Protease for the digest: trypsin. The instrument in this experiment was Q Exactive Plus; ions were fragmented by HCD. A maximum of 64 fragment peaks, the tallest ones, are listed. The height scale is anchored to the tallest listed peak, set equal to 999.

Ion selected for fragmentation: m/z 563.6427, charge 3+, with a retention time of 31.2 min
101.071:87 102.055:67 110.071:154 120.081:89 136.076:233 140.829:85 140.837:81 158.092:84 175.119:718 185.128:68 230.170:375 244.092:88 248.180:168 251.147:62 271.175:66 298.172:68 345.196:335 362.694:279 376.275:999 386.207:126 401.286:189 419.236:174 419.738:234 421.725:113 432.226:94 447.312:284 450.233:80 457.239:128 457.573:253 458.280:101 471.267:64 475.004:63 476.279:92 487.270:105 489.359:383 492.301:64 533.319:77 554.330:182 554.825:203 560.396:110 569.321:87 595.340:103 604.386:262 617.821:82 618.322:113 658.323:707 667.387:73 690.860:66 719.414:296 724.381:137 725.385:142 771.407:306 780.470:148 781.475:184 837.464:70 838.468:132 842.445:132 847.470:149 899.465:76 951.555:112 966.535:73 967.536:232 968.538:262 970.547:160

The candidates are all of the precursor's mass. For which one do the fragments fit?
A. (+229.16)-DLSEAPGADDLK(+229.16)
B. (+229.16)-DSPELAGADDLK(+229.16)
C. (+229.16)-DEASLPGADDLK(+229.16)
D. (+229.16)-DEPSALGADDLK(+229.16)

Option B, (+229.16)-DSPELAGADDLK(+229.16). For the b and y ions, the match counts are 9 for A, 11 for B, 8 for C and 9 for D.

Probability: 99%
What each peak is: 102.055 (immonium E), 230.170 (whole tag), 244.092 (internal GAD), 345.196 (b1), 376.275 (y1), 432.226 (b2), 489.359 (y2), 604.386 (y3), 658.323 (b4), 719.414 (y4), 771.407 (b5), 842.445 (b6), 847.470 (y6), 899.465 (b7)
Apparently also in the isolation window: (+229.16)-DLHELLR [z=2] - 175.119 (y1), 401.286 (y3), 458.280 (b2), 595.340 (b3), 667.387 (y5), 724.381 (b4), 780.470 (y6), 837.464 (b5)